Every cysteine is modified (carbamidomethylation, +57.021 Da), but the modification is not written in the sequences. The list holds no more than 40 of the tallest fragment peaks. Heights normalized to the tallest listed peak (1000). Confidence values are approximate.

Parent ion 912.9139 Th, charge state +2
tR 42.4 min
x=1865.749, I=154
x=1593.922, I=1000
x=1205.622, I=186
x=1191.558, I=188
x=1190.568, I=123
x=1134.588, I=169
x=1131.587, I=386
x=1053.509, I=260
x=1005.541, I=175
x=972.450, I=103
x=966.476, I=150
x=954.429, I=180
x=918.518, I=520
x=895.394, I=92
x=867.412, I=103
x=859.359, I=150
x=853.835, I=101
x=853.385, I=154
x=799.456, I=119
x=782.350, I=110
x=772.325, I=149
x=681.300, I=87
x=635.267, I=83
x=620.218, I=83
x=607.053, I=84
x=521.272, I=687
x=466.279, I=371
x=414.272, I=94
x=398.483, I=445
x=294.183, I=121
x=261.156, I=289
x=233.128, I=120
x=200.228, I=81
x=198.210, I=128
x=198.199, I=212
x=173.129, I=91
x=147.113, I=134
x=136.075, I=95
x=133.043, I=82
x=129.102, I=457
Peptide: TGFDDVHSIATCPYNK
Posterior probability: 0.99
Chemical formula: C79H117N21O27S
Bonds covered: 9 of 15
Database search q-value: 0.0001
From protein: peptidylamidoglycolate lyase (C0L926)
Residues: 336-351
Observed mass: 1823.813 Da
Peak annotations: 129.102 [y1-H2O], 133.043 [C(cam) immonium], 136.075 [Y immonium], 147.113 [y1], 261.156 [y2], 521.272 [y4], 635.267 [b6], 681.300 [y5], 772.325 [b7], 782.350 [y6], 853.385 [y7], 859.359 [b8], 954.429 [b9-H2O], 966.476 [y8], 972.450 [b9], 1053.509 [y9], 1190.568 [y10]

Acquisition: Sample source (organism): Schistosoma mansoni. Sample conditions: material: esophageal fragment; time: adult, 45 days after mouse infection. Proteins were digested with trypsin.